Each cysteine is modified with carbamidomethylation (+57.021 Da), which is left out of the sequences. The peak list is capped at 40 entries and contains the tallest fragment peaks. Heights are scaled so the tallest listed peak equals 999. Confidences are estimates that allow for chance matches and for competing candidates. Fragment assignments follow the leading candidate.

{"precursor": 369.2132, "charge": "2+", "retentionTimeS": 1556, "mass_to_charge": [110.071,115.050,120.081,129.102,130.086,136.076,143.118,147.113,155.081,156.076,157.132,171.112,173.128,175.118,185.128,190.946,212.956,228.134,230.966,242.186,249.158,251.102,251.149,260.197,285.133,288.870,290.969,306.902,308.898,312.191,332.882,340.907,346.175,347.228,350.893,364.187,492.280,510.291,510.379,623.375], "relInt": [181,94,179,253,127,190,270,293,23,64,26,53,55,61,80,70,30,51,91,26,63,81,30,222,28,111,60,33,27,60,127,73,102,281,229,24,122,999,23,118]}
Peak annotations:
| m/z | ion |
|---|---|
| 147.11 | y1 |
| 260.20 | y2 |
| 347.23 | y3 |
| 510.29 | y4 |
| 623.38 | y5 |
| 312.19 | y5++ |
| 115.05 | b2 |
| 228.13 | b3 |
| 129.10 | y1-H2O |
| 130.09 | y1-NH3 |
| 242.19 | y2-H2O |
| 492.28 | y4-H2O |
| 143.12 | internal GI-CO |
| 171.11 | internal GI |
| 251.10 | internal YS |
| 346.18 | internal IYS-H2O |
| 364.19 | internal IYS |
| 136.08 | Imm-Y |
Candidates:
1. GGIYSLK: 0.99
Elemental formula: C34H56N8O10; Monoisotopic mass: 736.4119 Da; Explained intensity: 67%; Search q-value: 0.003; Specificity: one end was not made by the enzyme; Order taken from the database: none

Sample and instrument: Conditions of this sample: run type: standard; material: synthetic tryptic peptide pool. Instrument used: Orbitrap Fusion ETD. Fragmentation used: HCD. The peptides are synthetic standards.